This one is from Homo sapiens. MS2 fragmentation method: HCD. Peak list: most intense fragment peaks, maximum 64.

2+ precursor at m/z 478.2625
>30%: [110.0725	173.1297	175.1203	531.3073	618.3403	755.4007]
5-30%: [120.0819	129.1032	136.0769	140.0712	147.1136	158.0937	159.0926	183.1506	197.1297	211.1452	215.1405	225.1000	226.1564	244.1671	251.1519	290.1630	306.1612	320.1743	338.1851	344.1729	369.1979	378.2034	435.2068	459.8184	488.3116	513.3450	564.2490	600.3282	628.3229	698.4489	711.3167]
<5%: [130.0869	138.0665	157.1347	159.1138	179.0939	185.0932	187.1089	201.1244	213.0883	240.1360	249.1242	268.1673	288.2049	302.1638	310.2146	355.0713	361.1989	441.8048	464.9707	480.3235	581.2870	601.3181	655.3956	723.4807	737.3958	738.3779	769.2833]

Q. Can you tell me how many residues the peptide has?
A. The peptide has 8 residues.

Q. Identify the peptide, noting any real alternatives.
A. SLHSGLWR (98%)

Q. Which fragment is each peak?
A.
110.0725 → immonium H
158.0937 → y1-NH3
159.0926 → immonium W
173.1297 → a2
175.1203 → y1
201.1244 → b2
225.1000 → int(HS)
251.1519 → int(LH)
320.1743 → b3-H2O
338.1851 → b3
344.1729 → y2-NH3
361.1989 → y2
369.1979 → y6-H2O++
378.2034 → y6++
531.3073 → y4
600.3282 → y5-H2O
601.3181 → y5-NH3
618.3403 → y5
737.3958 → y6-H2O
738.3779 → y6-NH3
755.4007 → y6

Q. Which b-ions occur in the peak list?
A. b2 and b3.

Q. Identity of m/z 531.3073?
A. m/z 531.3073 is labelled y4, which refers to the last 4 residues (GLWR), charge 1+.